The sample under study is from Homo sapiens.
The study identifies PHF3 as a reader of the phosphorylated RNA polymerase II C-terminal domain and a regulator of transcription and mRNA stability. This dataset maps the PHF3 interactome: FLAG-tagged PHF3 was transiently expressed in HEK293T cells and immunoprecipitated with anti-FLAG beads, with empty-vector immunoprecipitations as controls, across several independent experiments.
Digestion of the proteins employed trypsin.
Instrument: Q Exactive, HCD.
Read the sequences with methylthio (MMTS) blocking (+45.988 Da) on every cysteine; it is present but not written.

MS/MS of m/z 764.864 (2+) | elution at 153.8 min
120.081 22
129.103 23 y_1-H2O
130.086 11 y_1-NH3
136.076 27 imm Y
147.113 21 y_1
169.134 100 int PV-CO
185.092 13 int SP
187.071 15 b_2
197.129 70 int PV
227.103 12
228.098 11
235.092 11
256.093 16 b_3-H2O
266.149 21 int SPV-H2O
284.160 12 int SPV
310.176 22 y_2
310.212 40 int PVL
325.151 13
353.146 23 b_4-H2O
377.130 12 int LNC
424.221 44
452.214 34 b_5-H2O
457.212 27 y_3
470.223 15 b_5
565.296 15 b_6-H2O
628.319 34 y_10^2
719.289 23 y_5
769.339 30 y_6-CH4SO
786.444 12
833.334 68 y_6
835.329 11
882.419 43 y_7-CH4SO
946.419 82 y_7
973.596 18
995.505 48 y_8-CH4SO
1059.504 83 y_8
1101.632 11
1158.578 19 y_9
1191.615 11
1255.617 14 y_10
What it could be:
* EGSPVLLNCLM[Oxidation]YK (confidence 0.99)
Modifications: oxidation on M11
Chemical formula: C66H109N15O20S3
Backbone bonds with an ion: 10 of 12
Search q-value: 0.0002
Protein: Dolichyl-diphosphooligosaccharide--protein glycosyltransferase subunit STT3A (STT3A, P46977)
Taxon: Homo sapiens
Precursor neutral mass: 1527.713 Da